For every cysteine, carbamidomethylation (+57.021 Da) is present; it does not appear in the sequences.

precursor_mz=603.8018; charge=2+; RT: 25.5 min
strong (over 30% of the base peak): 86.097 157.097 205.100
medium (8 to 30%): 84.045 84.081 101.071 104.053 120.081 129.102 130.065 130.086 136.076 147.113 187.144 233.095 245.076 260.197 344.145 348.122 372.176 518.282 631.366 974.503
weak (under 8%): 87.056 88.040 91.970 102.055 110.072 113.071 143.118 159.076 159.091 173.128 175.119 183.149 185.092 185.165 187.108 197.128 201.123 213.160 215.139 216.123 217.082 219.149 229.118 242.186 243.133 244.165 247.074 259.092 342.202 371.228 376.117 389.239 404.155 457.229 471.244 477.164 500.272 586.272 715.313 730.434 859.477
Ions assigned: 205.100 [a2], 86.097 [immonium L/I], 974.503 [y8], 147.113 [y1], 129.102 [y1-H2O], 233.095 [b2], 344.145 [internal DEV], 260.197 [y2], 631.366 [y5], 84.081 [immonium K-NH3], 104.053 [immonium M], 372.176 [internal IEE], 130.086 [y1-NH3], 348.122 [b3], 518.282 [y4], 84.045 [immonium E-H2O], 730.434 [y6], 371.228 [y3-H2O], 859.477 [y7], 102.055 [immonium E], 389.239 [y3], 457.229 [internal DEVI], 471.244 [internal EVIE], 500.272 [y4-H2O], 342.202 [internal EVI], 477.164 [b4], 376.117 [internal MDE], 88.040 [immonium D], 242.186 [y2-H2O]
Match: TMDEVIEEIK - confident
Mods: none
Elemental formula: C51H87N11O20S
Monoisotopic mass: 1205.5850 Da
Explained intensity: 53%
Backbone bonds with an ion: 8 of 9
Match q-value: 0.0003

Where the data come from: Digestion protease: trypsin. Spectra were recorded on Q Exactive using HCD fragmentation.